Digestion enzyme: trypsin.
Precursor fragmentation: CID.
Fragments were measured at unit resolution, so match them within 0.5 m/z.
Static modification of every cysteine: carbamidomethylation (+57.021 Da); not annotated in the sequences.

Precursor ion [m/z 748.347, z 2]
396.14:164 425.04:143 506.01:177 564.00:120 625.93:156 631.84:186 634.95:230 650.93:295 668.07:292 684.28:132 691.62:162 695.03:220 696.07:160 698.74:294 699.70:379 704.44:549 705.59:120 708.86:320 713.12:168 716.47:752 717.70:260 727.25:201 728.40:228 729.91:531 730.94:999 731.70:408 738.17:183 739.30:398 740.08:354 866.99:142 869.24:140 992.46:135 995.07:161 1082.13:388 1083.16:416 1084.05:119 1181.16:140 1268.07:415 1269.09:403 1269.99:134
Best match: NISVSQESSSDTNK [99%]
Modifications: none; Calculated mass: 1494.6798 Da; Matched intensity: 26%
Ion assignments: 564.00 y5+ | 650.93 y6+ | 738.17 y7+ | 866.99 y8+ | 995.07 y9+ | 1082.13 y10+ | 1181.16 y11+ | 1268.07 y12+ | 425.04 y8-H2O++ | 396.14 b4-H2O+ | 739.30 prec-H2O++ | 1269.09 y12+ isotope